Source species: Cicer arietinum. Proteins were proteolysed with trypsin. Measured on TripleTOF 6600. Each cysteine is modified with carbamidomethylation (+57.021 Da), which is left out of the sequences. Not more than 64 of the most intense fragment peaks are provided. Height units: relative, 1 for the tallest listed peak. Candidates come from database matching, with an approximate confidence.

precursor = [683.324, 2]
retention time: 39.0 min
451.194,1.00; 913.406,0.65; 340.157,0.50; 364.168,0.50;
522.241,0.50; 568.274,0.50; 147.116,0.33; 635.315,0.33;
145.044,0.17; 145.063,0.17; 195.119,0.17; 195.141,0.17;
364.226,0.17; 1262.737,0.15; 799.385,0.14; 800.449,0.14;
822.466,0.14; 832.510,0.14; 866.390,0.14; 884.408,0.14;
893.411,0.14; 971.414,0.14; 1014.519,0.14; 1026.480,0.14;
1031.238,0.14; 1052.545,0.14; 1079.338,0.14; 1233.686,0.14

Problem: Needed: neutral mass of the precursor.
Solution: 1364.633 Da, where the mass equals 2 times (m/z − 1.00728).

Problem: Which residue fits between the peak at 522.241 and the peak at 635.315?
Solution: The distance between the peaks is 113.074, which fits the residue mass of leucine or isoleucine (L/I), 113.084.

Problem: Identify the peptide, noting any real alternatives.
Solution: (pyro)-QDLIDYLASGCK
Estimated probability: 99%

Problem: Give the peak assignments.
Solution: y3 (364.168), y4 (451.194), y5 (522.241), y6 (635.315), y8 (913.406), y9 (1026.480), b3 (340.157)

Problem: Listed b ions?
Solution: b3.

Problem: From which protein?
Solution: Glutamate--cysteine ligase (LOC101502151, A0A1S2YFV5), residues 74 to 85.

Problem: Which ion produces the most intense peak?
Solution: m/z: 451.194 | Ion: y4 | Description: the last 4 residues (SGCK), charge 1+

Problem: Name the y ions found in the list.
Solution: y3, y4, y5, y6, y8 and y9.